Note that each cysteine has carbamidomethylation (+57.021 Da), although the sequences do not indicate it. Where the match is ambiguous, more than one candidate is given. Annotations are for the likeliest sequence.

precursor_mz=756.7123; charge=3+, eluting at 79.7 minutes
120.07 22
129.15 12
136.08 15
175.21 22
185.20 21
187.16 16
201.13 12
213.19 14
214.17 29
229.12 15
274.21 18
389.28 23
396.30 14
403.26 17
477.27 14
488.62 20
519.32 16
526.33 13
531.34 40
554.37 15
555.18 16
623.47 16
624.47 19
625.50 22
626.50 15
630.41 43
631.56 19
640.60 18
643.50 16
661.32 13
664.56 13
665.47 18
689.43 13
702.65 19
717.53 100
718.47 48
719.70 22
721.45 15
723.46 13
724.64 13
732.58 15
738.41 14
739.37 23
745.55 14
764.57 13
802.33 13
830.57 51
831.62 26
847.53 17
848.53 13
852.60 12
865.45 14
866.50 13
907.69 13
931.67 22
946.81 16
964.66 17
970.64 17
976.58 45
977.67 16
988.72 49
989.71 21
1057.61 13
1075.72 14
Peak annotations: {"120.07": "immonium F", "175.21": "y1", "214.17": "a2", "274.21": "y2", "389.28": "b3", "403.26": "y3", "519.32": "b4-NH3", "531.34": "y4", "630.41": "y5", "631.56": "y5 M+1", "702.65": "y13^2", "717.53": "y6", "718.47": "y6 M+1", "830.57": "y7", "831.62": "y7 M+1", "847.53": "b7-H2O", "865.45": "b7", "931.67": "y8", "964.66": "b8", "970.64": "y9-H2O", "988.72": "y9", "989.71": "y9 M+1", "1075.72": "y10"}
Ranked matches:
1. QIFM[Oxidation]TLDVDNSGTLSVQEVR | confident
PTMs: oxidation on M4; Formula: C96H158N26O35S; Mass error: +2.1 ppm; Matched intensity: 50%; Cleavages seen: 13 of 19; Protein's organism: Toxoplasma gondii; Observed mass: 2267.115 Da

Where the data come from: Sample source (organism): Toxoplasma gondii. Proteins were proteolysed with trypsin. Mass spectrometer: Orbitrap Eclipse. MS2 resolution: low (0.5 m/z tolerance).